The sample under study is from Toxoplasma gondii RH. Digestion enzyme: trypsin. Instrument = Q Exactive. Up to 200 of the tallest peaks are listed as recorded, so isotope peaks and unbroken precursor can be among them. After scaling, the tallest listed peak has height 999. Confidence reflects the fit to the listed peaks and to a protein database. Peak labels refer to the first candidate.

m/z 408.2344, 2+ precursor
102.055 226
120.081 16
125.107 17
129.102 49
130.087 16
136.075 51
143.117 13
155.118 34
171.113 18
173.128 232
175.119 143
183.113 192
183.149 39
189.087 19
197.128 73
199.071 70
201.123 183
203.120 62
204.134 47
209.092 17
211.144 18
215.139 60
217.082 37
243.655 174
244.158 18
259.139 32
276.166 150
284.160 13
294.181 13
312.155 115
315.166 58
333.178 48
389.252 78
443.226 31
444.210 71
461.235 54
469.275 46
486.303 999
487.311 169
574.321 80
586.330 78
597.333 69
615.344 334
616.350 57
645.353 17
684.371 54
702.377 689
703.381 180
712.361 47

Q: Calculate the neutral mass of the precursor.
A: Using (m/z − 1.00728) × 2, the mass is 814.454 Da.

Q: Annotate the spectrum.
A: 175.12 (y1) | 276.17 (y2) | 389.25 (y3) | 486.30 (y4) | 243.66 (y4(2+)) | 615.34 (y5) | 702.38 (y6) | 201.12 (b2) | 259.14 (y2-17) | 469.28 (y4-17) | 597.33 (y5-18) | 684.37 (y6-18) | 183.11 (b2-18) | 312.16 (b3-18) | 173.13 (a2) | 183.15 (internal PI-28) | 189.09 (internal SE-28) | 197.13 (internal IT-18) | 199.07 (internal SE-18) | 211.14 (internal PI) | 215.14 (internal IT) | 217.08 (internal SE) | 102.06 (E immonium) | 244.16 (y4(2+) iso1) | 487.31 (y4 iso1) | 616.35 (y5 iso1) | 703.38 (y6 iso1)

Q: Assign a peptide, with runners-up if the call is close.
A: LSEPITR (prob. 99%)

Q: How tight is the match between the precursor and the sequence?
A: The m/z calculates to 408.2347, so the error is -0.8 ppm.

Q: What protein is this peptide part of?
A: Phosphate carrier protein, putative (BN1205_029620, B9PRN1), residues 168 to 174.